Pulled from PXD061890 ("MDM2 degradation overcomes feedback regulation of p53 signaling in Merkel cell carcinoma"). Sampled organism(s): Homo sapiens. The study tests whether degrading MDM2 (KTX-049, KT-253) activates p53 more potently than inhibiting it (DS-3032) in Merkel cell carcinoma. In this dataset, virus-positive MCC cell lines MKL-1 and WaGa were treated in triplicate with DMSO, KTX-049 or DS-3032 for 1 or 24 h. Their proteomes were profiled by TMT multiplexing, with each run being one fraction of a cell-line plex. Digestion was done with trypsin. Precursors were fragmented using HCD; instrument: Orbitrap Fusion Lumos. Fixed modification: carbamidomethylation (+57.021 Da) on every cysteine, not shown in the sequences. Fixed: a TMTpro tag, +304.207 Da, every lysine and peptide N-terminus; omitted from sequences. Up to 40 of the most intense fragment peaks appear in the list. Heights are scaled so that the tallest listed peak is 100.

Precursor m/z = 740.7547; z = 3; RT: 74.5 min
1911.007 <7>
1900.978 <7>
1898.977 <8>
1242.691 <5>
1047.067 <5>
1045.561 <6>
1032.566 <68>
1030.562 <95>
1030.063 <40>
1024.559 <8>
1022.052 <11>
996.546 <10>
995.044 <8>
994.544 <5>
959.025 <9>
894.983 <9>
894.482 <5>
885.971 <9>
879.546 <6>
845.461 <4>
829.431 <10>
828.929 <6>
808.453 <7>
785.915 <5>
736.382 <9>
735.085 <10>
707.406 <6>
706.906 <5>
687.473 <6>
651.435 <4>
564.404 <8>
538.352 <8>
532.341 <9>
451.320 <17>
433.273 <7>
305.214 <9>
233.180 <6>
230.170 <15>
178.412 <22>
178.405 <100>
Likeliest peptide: GAVFEGLGNVASVELK plus a sodium ion in place of a proton (+21.982 Da), site not determined (prob. 40%)
Annotated peaks: 451.320 (y1+ +K), 564.404 (y2+ +L), 1242.691 (y9+), 706.906 (y11++ +GL), 433.273 (b2+ +GA), 532.341 (b3+ +V), 808.453 (b5+ +FE), 735.085 (precursor-NH3+++), 305.214 (intact tag), 707.406 (y11++ 13C)